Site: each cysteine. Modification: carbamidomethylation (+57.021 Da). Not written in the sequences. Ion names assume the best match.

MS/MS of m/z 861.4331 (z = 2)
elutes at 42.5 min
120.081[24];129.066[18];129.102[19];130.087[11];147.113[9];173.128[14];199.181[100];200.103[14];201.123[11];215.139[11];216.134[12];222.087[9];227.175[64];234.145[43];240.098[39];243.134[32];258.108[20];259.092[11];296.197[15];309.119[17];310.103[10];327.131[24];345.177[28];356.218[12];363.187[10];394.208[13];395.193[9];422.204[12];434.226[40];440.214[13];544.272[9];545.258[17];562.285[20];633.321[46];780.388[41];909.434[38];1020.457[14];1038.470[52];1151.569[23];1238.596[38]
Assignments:
147.113	y1+ +K
234.145	y2+ +S
363.187	y3+ +E
434.226	y4+ +A
562.285	y5+ +Q
633.321	y6+ +A
780.388	y7+ +F
909.434	y8+ +E
1038.470	y9+ +E
1151.569	y10+ +L
1238.596	y11+ +S
227.175	b2+ +LL
356.218	b3+ +E
129.102	y1-H2O+
130.087	y1-NH3+
216.134	y2-H2O+
345.177	y3-H2O+
544.272	y5-H2O+
545.258	y5-NH3+
1020.457	y9-H2O+
199.181	a2+
173.128	int(SL-CO)
200.103	int(AQ)
201.123	int(SL)
215.139	int(LE-CO)
240.098	int(EQ-H2O)
243.134	int(LE)
258.108	int(EQ)
259.092	int(EE)
120.081	Imm-F
ID: LLEQSLEEFAQAESK, probability 0.99
PTMs: none | Elemental formula: C75H120N18O28 | Calculated mass: 1720.8519 Da | Error: -0.2 ppm | Organism: Homo sapiens | Neutral mass: 1720.852 Da | Stretches of unproven order: none

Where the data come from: The sample was taken from Homo sapiens. Fragmented by HCD.